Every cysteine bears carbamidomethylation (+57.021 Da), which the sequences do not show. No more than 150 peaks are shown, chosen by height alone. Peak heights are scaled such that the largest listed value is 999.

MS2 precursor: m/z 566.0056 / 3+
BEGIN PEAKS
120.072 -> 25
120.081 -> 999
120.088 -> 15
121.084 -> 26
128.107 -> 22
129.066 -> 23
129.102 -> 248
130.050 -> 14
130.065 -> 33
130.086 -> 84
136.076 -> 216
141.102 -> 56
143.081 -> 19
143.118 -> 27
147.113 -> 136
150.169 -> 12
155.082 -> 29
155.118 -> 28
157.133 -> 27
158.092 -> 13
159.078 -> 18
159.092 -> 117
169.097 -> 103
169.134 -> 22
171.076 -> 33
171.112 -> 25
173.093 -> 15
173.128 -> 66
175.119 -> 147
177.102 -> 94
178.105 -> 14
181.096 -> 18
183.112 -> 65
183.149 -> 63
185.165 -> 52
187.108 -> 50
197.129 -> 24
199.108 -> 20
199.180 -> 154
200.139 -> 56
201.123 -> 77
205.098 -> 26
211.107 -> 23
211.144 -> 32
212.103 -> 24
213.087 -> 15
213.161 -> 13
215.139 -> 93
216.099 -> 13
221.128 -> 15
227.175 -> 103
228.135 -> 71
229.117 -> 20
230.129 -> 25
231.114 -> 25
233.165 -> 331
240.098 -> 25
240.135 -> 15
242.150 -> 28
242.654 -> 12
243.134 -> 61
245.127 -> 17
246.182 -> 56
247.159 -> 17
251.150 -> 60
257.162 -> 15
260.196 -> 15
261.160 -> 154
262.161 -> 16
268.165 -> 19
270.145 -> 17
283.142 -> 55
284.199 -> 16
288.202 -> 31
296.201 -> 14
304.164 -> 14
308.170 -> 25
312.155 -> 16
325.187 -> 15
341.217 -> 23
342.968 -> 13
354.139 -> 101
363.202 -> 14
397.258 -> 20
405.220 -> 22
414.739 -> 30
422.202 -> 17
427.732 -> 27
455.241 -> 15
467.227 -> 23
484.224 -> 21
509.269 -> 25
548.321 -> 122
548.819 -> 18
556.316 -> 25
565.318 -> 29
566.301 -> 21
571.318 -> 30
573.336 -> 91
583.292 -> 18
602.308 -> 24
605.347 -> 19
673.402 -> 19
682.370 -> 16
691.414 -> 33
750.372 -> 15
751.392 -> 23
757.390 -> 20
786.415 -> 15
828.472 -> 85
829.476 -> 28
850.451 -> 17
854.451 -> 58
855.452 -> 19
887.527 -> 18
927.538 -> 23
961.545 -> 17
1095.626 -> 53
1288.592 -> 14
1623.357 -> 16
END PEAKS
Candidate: FLLLNPAVHFAQVVK
Probability correct: 99%
Not ruled out: nothing close
Calculated mass: 1694.9872 Da | Precursor mass error: +4.6 ppm | Matched intensity: 44% | Cleavages seen: 9 of 14 | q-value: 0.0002
Peak identities: 120.081 -> immonium F, 121.084 -> immonium F M+1, 129.102 -> y1-H2O, 130.086 -> y1-NH3, 147.113 -> y1, 173.128 -> y3 2+, 233.165 -> a2, 246.182 -> y2, 261.160 -> b2, 262.161 -> b2 M+1, 268.165 -> int. PAV, 283.142 -> int. NPA, 308.170 -> int. AVH, 325.187 -> int. LNP, 341.217 -> int. LLN, 414.739 -> y7 2+, 455.241 -> int. AVHF, 548.321 -> y10 2+, 548.819 -> y10 2+ M+1, 605.347 -> y11 2+, 691.414 -> y6, 828.472 -> y7, 829.476 -> y7 M+1, 927.538 -> y8, 1095.626 -> y10

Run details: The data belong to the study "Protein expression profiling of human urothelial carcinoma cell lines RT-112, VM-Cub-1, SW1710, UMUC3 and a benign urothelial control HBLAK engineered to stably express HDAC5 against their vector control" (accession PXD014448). Species sampled: Homo sapiens. Cells lysed in urea/thiourea/CHAPS buffer, proteins stacked in acrylamide gel, in-gel trypsin digestion; label-free LC-MS on Ultimate 3000 RSLC with 2 h gradient and Q Exactive Plus, data-dependent top10; MaxQuant LFQ. Experimental condition: strain: VM-CUB-1; material: cultured cells; genotype: HDAC5 overexpression (lentiviral); health: urothelial carcinoma; medium: DMEM GlutaMAX with 10% fetal calf serum. Enzyme: trypsin. Note that fragmentation was by HCD.